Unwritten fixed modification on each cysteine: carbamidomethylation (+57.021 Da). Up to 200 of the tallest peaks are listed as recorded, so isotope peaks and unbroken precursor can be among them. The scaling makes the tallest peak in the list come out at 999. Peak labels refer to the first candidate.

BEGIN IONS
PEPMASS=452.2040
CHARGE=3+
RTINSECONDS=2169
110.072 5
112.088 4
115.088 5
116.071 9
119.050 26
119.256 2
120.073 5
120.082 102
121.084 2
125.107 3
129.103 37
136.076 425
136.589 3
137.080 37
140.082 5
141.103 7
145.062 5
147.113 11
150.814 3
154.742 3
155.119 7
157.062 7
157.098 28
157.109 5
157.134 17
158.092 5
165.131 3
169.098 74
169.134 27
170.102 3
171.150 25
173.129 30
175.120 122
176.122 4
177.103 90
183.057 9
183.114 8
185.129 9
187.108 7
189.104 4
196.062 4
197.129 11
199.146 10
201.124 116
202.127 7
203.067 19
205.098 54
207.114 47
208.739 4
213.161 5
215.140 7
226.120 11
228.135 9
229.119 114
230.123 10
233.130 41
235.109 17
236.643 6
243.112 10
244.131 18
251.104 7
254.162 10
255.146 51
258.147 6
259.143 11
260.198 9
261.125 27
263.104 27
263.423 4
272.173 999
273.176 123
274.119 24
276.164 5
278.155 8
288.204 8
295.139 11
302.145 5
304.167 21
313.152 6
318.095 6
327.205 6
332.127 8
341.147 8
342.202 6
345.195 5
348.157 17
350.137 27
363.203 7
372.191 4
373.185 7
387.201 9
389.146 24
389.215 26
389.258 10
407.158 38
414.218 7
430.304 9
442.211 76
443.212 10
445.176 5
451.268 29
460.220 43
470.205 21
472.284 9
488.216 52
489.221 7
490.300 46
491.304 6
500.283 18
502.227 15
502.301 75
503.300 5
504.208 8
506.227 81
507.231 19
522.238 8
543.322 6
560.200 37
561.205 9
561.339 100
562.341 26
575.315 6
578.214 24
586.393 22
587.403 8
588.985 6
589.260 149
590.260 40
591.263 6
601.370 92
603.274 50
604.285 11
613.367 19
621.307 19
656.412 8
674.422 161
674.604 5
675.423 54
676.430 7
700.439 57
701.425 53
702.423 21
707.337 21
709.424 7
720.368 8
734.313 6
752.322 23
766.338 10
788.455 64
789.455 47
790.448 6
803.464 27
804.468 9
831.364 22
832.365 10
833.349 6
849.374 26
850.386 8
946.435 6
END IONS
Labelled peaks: 175.120 y(1); 272.173 y(2); 136.589 y(2)^2; 387.201 y(3); 502.227 y(4); 589.260 y(5); 752.322 y(6); 849.374 y(7); 157.098 b(2); 244.131 b(3); 506.227 b(5); 603.274 b(6); 766.338 b(7); 157.109 y(1)-H2O; 158.092 y(1)-NH3; 254.162 y(2)-H2O; 255.146 y(2)-NH3; 734.313 y(6)-H2O; 831.364 y(7)-H2O; 226.120 b(3)-H2O; 373.185 b(4)-H2O; 488.216 b(5)-H2O; 129.103 a(2); 145.062 internal GS; 203.067 internal SD; 207.114 internal SF-CO; 233.130 internal PY-CO; 235.109 internal SF; 251.104 internal YS; 261.125 internal PY; 263.104 internal FD; 318.095 internal SDD; 332.127 internal SFD-H2O; 348.157 internal PYS; 350.137 internal SFD; 407.158 internal GSFD; 578.214 internal PYSDD; 112.088 Imm-R-NH3; 120.082 Imm-F; 136.076 Imm-Y; 121.084 Imm-F+i; 137.080 Imm-Y+i; 176.122 y(1)+i; 273.176 y(2)+i; 489.221 b(5)-H2O+i; 507.231 b(5)+i; 590.260 y(5)+i; 591.263 y(5)+2i; 832.365 y(7)-H2O+i
Top hit: VGSFDPYSDDPR, probability 99%
Formula: C59H83N15O22 | Monoisotopic mass: 1353.5837 Da | Precursor error: +4.8 ppm | Explained intensity: 55%

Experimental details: The sample was sourced from Homo sapiens. Proteins were cut into peptides with trypsin. Fragmented using HCD.